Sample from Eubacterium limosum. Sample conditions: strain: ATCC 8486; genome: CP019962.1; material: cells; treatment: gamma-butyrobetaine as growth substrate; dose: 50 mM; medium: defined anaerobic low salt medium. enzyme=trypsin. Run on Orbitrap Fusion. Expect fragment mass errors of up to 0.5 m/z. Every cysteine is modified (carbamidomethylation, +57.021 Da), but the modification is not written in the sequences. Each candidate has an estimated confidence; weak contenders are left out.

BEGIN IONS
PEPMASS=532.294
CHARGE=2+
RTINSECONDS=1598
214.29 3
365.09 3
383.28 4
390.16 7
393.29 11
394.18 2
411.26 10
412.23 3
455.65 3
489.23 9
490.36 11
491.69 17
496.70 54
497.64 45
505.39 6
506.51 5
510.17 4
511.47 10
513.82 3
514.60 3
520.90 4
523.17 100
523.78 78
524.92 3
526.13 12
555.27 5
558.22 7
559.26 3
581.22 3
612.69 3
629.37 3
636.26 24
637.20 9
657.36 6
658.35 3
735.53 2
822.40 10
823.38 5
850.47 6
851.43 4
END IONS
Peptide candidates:
1) QISVFVENK: 98%
Theoretical neutral mass: 1062.5710 Da
Intensity explained: 40%
Cleavages seen: 5 of 8
Protein match: Acetolactate synthase (B2M23_11520, A0A6N3FA18)
Position in protein: 5-13
Organism: Eubacterium limosum
Precursor neutral mass: 1062.573 Da
Order not shown by the fragments: Q1-I2, E7-K9
Peak identities: {"523.17": "parent-H2O 2+", "636.26": "y5", "411.26": "b4-NH3", "822.40": "y7", "489.23": "y4", "637.20": "y5 13C", "390.16": "y3", "558.22": "b5-NH3", "657.36": "b6-NH3", "823.38": "y7 13C", "658.35": "b6-NH3 13C", "559.26": "b5-NH3 13C", "412.23": "b4-NH3 13C", "735.53": "y6"}